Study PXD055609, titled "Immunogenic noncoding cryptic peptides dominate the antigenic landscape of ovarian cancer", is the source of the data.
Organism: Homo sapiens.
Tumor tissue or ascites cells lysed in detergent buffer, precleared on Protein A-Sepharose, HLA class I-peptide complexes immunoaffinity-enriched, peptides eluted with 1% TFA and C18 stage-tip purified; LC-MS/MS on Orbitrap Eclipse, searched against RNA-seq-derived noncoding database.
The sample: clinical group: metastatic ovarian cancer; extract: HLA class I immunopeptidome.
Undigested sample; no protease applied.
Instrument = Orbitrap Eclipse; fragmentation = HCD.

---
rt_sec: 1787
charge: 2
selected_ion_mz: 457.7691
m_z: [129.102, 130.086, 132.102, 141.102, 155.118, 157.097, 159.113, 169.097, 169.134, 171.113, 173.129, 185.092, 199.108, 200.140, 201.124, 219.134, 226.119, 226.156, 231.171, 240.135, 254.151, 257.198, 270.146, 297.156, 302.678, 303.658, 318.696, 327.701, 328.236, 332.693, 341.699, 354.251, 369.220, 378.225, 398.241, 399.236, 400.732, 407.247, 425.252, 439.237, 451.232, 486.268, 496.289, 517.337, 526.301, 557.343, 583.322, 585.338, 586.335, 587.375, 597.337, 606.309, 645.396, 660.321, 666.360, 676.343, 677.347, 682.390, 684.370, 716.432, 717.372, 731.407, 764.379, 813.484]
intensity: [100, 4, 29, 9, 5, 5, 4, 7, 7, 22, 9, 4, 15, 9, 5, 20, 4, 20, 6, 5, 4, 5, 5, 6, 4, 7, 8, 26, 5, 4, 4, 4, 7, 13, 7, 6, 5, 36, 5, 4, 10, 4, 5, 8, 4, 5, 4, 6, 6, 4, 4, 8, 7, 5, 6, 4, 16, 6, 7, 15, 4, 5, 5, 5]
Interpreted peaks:
132.102	y1+
171.113	a2+
199.108	b2+
231.171	y2+
270.146	b3+
297.156	internal PAQ
398.241	y8-H2O++
399.236	internal AQKA
407.247	y8++
425.252	internal PAQK
496.289	internal PAQKA
517.337	y5+
526.301	b5+
583.322	internal PAQKAS
597.337	b6+
645.396	y6+
666.360	b7-H2O+
684.370	b7+
716.432	y7+
813.484	y8+
Rank 1: TPAQKASVL
P(correct): 99%
Next best: none found
PTMs: none | Precursor error: +0.4 ppm | Cleavages seen: 8 of 8 | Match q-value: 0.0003 | Organism: Homo sapiens | Precursor neutral mass: 913.524 Da | Order not fixed by the main ion series: none